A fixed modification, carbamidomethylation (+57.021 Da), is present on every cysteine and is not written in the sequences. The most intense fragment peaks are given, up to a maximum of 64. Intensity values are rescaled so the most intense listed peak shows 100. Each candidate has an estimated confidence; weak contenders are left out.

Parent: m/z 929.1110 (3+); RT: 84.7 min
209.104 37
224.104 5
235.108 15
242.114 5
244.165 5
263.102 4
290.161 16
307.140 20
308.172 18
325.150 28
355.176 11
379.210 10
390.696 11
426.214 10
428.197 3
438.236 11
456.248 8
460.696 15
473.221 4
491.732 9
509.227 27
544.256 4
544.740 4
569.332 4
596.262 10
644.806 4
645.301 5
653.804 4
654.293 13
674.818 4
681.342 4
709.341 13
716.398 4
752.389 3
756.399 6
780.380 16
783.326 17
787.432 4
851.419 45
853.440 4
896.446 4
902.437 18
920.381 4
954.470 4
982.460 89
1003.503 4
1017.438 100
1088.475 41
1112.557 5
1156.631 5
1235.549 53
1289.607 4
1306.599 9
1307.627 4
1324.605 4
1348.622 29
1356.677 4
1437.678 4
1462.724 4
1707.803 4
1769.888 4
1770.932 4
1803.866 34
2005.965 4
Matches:
  HAVAGCLAAMPGSTLLFAPHENSYDR | high
Chemical formula: C121H185N35O37S2
Bond coverage: 16 of 25
Source protein: Glutamate--putrescine ligase (Pden_3702, A1B8C5)
Residues: 280-305
Species: Paracoccus denitrificans
Precursor neutral mass: 2784.311 Da
Peak annotations: 1017.438 y8; 982.460 b10; 1235.549 y10; 851.419 b9; 1088.475 y9; 209.104 b2; 1803.866 y16; 1348.622 y11; 509.227 y8++; 308.172 b3; 902.437 y16++; 783.326 y6; 780.380 b8; 290.161 b3-H2O; 460.696 y7++; 709.341 b7; 654.293 y5; 355.176 b7++; 390.696 b8++; 379.210 b4; 596.262 b6; 426.214 b9++; 1306.599 b14-H2O; 491.732 b10++; 456.248 int(PGSTL); 242.114 int(PGS); 224.104 int(PGS-H2O); 544.740 y9++; 653.804 b14-H2O++; 1437.678 b15; 569.332 int(PGSTLL); 920.381 y7; 1324.605 b14; 2005.965 y18; 954.470 a10; 674.818 y11++; 752.389 a8

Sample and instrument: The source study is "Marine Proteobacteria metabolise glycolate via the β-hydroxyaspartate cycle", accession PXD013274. Species: Paracoccus denitrificans PD1222. Recorded for this sample: strain: PD1222; material: cells; time: mid-exponential phase; extract: SDS lysate, tryptic peptides (SP3). Digested with trypsin. Run on Q Exactive.